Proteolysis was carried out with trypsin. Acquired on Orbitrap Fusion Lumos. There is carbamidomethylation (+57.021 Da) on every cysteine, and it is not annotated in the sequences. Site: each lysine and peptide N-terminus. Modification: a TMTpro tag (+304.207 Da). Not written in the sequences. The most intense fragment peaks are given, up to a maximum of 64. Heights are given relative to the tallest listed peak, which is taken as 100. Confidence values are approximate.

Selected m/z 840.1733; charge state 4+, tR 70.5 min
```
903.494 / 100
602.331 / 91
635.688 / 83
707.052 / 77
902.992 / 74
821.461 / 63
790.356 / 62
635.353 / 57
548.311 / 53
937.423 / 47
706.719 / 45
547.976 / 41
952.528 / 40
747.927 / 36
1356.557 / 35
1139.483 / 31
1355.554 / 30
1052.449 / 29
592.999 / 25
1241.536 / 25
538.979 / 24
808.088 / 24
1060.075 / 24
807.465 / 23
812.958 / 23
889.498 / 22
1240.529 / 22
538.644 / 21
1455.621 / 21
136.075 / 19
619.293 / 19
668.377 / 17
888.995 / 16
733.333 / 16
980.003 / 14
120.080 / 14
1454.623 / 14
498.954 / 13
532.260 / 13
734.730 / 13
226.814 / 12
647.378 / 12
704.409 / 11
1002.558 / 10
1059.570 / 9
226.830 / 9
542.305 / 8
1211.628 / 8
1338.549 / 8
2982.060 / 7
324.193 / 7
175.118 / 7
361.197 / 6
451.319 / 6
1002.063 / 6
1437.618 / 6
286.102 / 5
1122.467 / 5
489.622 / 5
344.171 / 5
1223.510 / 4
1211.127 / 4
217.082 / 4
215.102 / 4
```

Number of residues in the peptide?
It has 25 residues.

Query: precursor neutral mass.
3356.664 Da, which is the difference m/z − 1.00728 multiplied by 4.

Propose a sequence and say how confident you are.
RADKEGAASFYVVDTSDFGNSGNWR 99%

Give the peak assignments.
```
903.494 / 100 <b11(2+) M+1>
602.331 / 91 <b11(3+)>
635.688 / 83 <b12(3+) M+1>
707.052 / 77 <b14(3+) M+1>
902.992 / 74 <b11(2+)>
821.461 / 63 <b10(2+)>
790.356 / 62 <y7>
635.353 / 57 <b12(3+)>
548.311 / 53 <b10(3+) M+1>
937.423 / 47 <y8>
706.719 / 45 <b14(3+)>
547.976 / 41 <b10(3+)>
952.528 / 40 <b12(2+)>
747.927 / 36 <b9(2+)>
1356.557 / 35 <y12 M+1>
1139.483 / 31 <y10>
1355.554 / 30 <y12>
1052.449 / 29 <y9>
592.999 / 25 <n/a>
1241.536 / 25 <y11 M+1>
538.979 / 24 <n/a>
808.088 / 24 <n/a>
1060.075 / 24 <n/a>
807.465 / 23 <n/a>
812.958 / 23 <n/a>
889.498 / 22 <n/a>
1240.529 / 22 <y11>
538.644 / 21 <n/a>
1455.621 / 21 <y13 M+1>
136.075 / 19 <immonium Y>
619.293 / 19 <y5>
668.377 / 17 <b13(3+)>
888.995 / 16 <n/a>
733.333 / 16 <y6>
980.003 / 14 <n/a>
120.080 / 14 <immonium F>
1454.623 / 14 <y13>
498.954 / 13 <b9(3+)>
532.260 / 13 <y4>
734.730 / 13 <n/a>
226.814 / 12 <n/a>
647.378 / 12 <b3>
704.409 / 11 <b8(2+)>
1002.558 / 10 <b13(2+) M+1>
1059.570 / 9 <b14(2+)>
226.830 / 9 <n/a>
542.305 / 8 <n/a>
1211.628 / 8 <b17(2+) M+1>
1338.549 / 8 <n/a>
2982.060 / 7 <n/a>
324.193 / 7 <b3(2+)>
175.118 / 7 <y1>
361.197 / 6 <y2>
451.319 / 6 <n/a>
1002.063 / 6 <b13(2+)>
1437.618 / 6 <n/a>
286.102 / 5 <n/a>
1122.467 / 5 <n/a>
489.622 / 5 <n/a>
344.171 / 5 <y2-NH3>
1223.510 / 4 <y11-NH3>
1211.127 / 4 <b17(2+)>
217.082 / 4 <internal-DT>
215.102 / 4 <internal-VD>
```

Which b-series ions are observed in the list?
b3, b8, b9, b10, b11, b12, b13, b14 and b17.

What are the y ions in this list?
y1, y2, y4, y5, y6, y7, y8, y9, y10, y11, y12 and y13.